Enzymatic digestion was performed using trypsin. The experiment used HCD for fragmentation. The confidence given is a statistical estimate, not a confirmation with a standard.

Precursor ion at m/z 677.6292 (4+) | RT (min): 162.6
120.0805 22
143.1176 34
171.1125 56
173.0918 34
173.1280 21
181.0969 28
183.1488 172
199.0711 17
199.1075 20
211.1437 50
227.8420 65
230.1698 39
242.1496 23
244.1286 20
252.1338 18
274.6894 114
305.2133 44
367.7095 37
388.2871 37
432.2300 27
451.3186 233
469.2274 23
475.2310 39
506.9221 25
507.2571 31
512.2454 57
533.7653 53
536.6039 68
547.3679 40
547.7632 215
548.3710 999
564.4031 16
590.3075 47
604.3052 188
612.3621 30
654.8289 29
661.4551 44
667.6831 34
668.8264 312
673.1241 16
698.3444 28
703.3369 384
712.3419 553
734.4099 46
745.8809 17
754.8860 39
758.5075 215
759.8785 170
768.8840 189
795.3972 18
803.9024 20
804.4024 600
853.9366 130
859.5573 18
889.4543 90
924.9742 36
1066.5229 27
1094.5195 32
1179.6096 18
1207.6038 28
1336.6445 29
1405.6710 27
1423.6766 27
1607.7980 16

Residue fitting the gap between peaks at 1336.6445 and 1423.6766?
The peaks are 87.0321 apart, matching serine (S) with residue mass 87.0320.

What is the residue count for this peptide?
The peptide is 20 residues long.

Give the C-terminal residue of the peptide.
Lysine, symbol K.

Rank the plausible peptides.
[TMTpro]-RGTDEC[Carbamidomethyl]AIESIAVAATPIPK[TMTpro]
Confidence in the match: secure
Close rivals: -

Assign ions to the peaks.
143.1176: int AV-CO, 171.1125: int AV, 173.0918: int AT, 181.0969: int TP-H2O, 183.1488: int PI-CO, 199.1075: int TP, 211.1437: int PI, 242.1496: int AVA, 244.1286: int AAT, 274.6894: y2²⁺, 305.2133: intact tag, 367.7095: b4²⁺, 432.2300: b5²⁺, 451.3186: y1, 512.2454: b6²⁺, 547.7632: b7²⁺, 548.3710: y2, 604.3052: b8²⁺, 661.4551: y3, 668.8264: b9²⁺, 673.1241: precursor-H2O⁴⁺, 703.3369: b10-H2O²⁺, 712.3419: b10²⁺, 734.4099: b4, 758.5075: y4, 759.8785: b11-H2O²⁺, 768.8840: b11²⁺, 795.3972: b12-H2O²⁺, 804.4024: b12²⁺, 853.9366: b13²⁺, 859.5573: y5, 889.4543: b14²⁺, 924.9742: b15²⁺, 1066.5229: a7, 1094.5195: b7, 1179.6096: a8, 1207.6038: b8, 1336.6445: b9, 1405.6710: b10-H2O, 1423.6766: b10, 1607.7980: b12

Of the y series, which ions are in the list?
y1, y2, y3, y4 and y5.

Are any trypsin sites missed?
Missed after R1; count 1.

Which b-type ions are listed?
b4, b5, b6, b7, b8, b9, b10, b11, b12, b13, b14 and b15.

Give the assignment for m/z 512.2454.
m/z 512.2454 is assigned as b6²⁺, that is, the first 6 residues (RGTDEC), charge 2+.